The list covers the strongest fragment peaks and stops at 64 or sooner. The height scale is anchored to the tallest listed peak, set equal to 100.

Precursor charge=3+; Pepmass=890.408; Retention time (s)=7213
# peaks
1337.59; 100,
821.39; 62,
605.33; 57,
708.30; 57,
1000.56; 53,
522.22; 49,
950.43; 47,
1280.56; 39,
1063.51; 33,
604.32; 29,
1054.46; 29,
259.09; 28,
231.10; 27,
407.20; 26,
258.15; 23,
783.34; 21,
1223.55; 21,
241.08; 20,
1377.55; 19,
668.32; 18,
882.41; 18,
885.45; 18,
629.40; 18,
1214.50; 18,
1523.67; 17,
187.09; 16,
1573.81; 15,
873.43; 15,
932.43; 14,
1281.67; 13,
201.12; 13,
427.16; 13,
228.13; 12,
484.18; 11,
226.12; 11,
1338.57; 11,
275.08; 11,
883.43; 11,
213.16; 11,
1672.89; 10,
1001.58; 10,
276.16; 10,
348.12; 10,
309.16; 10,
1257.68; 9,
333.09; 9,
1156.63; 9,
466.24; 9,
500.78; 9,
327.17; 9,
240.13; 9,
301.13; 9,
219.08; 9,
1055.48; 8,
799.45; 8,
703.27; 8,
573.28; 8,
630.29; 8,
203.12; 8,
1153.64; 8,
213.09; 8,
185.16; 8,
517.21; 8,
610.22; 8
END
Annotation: 466.24 y3 +YQR; 668.32 y5 +AM; 783.34 y6 +D; 882.41 y7 +V; 1054.46 y9 +GD; 1214.50 y10 +C(cam); 1377.55 y11 +Y; 201.12 b2 +SL; 258.15 b3 +G; 240.13 b3-H2O
Leading candidate: SLGVEAPQTFYVYC(cam)GDVDAMYQR
Chance of being right: 90%
Modified residues: carbamidomethylation on C14; Chemical formula: C118H173N29O38S2; Calculated mass: 2668.1938 Da; Matched intensity: 14%; Cleavages seen: 9 of 22; Source protein: VOC domain-containing protein (Rmet_2982, Q1LJ21); Location: 74-96; Precursor neutral mass: 2668.202 Da
Probable second peptide in the scan: EEWGGC(cam)LELWDMEK/2 at m/z 891.38, with 259.09 b2; 407.20 y3; 522.22 y4; 708.30 y5; 821.39 y6; 950.43 y7; 1063.51 y8; 1223.55 y9; 1280.56 y10; 1337.59 y11; 1523.67 y12

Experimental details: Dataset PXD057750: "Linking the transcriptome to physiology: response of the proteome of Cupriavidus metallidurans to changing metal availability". Source species: Cupriavidus metallidurans CH34. Digestion protease: trypsin. The instrument was Orbitrap Exploris 480, and the fragmentation method was HCD.